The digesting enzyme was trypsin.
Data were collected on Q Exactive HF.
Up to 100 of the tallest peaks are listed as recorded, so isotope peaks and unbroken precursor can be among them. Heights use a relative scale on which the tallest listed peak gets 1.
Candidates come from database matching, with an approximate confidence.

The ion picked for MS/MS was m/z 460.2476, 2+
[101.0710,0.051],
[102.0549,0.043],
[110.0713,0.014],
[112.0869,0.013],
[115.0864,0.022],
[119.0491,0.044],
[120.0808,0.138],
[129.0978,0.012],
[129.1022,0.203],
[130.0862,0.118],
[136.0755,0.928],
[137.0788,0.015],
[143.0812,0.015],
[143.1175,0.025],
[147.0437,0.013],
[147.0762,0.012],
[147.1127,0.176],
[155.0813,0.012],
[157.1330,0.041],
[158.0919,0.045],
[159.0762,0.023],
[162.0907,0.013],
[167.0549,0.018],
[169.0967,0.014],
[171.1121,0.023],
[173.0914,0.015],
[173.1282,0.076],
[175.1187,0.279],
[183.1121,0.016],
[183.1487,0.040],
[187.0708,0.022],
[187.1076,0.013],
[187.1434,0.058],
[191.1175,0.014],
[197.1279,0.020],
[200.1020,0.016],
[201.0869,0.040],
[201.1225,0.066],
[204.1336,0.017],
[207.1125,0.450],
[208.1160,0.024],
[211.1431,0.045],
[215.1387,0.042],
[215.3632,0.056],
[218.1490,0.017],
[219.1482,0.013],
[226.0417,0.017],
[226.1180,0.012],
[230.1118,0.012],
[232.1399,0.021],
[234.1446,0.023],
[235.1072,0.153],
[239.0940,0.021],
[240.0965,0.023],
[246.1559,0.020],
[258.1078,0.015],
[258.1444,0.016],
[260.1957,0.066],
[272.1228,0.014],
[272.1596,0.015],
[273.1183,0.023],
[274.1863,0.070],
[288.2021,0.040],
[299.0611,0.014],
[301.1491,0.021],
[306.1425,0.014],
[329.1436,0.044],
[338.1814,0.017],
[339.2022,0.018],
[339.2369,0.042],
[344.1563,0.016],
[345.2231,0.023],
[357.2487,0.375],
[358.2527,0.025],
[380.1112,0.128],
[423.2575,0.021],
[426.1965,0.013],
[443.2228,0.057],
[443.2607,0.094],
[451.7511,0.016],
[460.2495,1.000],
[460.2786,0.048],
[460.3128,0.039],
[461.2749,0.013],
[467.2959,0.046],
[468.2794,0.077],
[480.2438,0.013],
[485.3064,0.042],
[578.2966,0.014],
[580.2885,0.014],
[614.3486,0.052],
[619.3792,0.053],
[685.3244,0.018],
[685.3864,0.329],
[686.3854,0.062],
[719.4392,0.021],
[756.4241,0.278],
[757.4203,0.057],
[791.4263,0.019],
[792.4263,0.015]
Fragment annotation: 147.1127 (y1), 260.1957 (y2), 357.2487 (y3), 485.3064 (y4), 614.3486 (y5), 685.3864 (y6), 756.4241 (y7), 235.1072 (b2), 306.1425 (b3), 129.1022 (y1-H2O), 130.0862 (y1-NH3), 339.2369 (y3-H2O), 467.2959 (y4-H2O), 468.2794 (y4-NH3), 207.1125 (a2), 460.2495 (p++), 115.0864 (internal-AA-CO), 143.0812 (internal-AA), 173.0914 (internal-AE-CO), 183.1487 (internal-PL-CO), 201.0869 (internal-AE), 211.1431 (internal-PL), 226.1180 (internal-QP), 230.1118 (internal-EQ-CO), 240.0965 (internal-EQ-H2O), 258.1078 (internal-EQ), 272.1228 (internal-AAE), 329.1436 (internal-AEQ), 339.2022 (internal-QPL), 426.1965 (internal-AEQP), 101.0710 (imm(Q)), 102.0549 (imm(E)), 136.0755 (imm(Y)), 137.0788 (imm(Y) iso1), 208.1160 (a2 iso1), 358.2527 (y3 iso1), 686.3854 (y6 iso1)
Peptide matches:
1. YAAEQPLK	99%
PTMs: none | Matched intensity: 69% | Order not shown by the fragments: none